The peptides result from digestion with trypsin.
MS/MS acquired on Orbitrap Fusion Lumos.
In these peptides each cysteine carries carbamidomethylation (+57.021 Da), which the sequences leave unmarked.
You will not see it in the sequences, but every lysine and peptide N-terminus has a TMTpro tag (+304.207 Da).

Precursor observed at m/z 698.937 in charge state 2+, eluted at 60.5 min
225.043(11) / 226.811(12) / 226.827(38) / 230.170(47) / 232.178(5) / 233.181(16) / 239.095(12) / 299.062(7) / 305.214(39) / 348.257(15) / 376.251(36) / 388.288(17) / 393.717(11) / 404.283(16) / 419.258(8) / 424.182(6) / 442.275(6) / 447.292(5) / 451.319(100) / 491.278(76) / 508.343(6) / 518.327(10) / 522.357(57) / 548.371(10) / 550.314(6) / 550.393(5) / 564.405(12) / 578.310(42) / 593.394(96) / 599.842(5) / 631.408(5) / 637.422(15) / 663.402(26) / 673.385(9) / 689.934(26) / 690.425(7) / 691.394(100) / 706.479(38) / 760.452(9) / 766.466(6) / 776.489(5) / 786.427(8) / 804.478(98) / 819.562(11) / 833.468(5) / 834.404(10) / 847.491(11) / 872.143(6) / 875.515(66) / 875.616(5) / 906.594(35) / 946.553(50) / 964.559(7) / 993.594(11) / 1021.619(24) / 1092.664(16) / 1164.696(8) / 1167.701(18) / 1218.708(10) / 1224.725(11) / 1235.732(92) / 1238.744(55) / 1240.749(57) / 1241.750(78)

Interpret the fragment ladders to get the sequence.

Precursor at m/z 698.937 and 2+, hence neutral mass 1395.859 Da.

Reading the y ions from the C-terminus, with water plus a proton (19.018) as the start:
y1 451.319: +432.301 = K(+304.21)
y2 522.357: +71.038 = A
y3 593.394: +71.037 = A
y4 706.479: +113.085 = L/I
y5 819.562: +113.083 = L/I
y6 906.594: +87.032 = S
y7 1021.619: +115.025 = D
Step from the final y ion to the whole peptide (MH+): 375.25 = A with the terminal +304.21

b series read N-terminus first; origin at a proton (1.007):
b1 376.251: +375.244 = A with the terminal +304.21
b2 491.278: +115.027 = D
b3 578.310: +87.032 = S
b4 691.394: +113.084 = L/I
b5 804.478: +113.084 = L/I
b6 875.515: +71.037 = A
b7 946.553: +71.038 = A
How far from the last b ion to MH+ minus water? 432.30 = K(+304.21)

ADSLIAAK matches; calculated mass 1395.858 Da. The masses do not tell L from I, so that choice is not read from the ladders.

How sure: very high
Assigned peaks: 451.319 y1+; 691.394 b4+; 804.478 b5+; 593.394 y3+; 491.278 b2+; 875.515 b6+; 522.357 y2+; 946.553 b7+; 578.310 b3+; 305.214 whole tag; 706.479 y4+; 376.251 b1+; 906.594 y6+; 663.402 a4+; 689.934 precursor-H2O++; 1021.619 y7+; 348.257 a1+; 819.562 y5+; 673.385 b4-H2O+; 690.425 precursor-NH3++; 550.314 a3+